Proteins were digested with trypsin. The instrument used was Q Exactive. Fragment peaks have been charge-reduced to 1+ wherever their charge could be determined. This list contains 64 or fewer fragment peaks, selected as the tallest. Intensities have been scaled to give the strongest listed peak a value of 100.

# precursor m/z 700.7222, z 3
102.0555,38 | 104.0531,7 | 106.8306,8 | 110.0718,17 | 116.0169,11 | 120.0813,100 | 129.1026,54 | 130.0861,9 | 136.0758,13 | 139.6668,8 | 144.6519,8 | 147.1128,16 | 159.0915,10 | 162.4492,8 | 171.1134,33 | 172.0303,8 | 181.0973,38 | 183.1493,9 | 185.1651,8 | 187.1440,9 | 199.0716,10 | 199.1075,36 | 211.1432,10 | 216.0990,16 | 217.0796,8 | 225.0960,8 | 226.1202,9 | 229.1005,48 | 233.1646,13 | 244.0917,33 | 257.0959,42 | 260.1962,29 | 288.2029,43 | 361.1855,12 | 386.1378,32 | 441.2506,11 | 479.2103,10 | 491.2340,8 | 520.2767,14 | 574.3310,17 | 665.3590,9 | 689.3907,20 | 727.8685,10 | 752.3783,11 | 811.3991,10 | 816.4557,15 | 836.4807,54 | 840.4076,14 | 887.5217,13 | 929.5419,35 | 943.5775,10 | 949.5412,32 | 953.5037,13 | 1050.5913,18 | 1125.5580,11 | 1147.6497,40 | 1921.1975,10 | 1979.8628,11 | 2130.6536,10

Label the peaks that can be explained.
147.1128  y1 +K
260.1962  y2 +L
689.3907  y6
836.4807  y7 +F
949.5412  y8 +I
1050.5913  y9 +T
1147.6497  y10 +P
574.3310  y10²⁺
244.0917  b2 +NE
840.4076  b8
953.5037  b9 +L
129.1026  y1-H2O
130.0861  y1-NH3
216.0990  a2
102.0555  E immonium
120.0813  F immonium

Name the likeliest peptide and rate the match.
#1 NEGNKPLSLPTIFCNIVLK [99%]

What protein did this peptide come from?
1-phosphatidylinositol 4,5-bisphosphate phosphodiesterase beta-4 (PLCB4, Q15147), residues 803 to 821.

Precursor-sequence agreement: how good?
The deviation from the calculated m/z of 700.7222 is -0.1 ppm.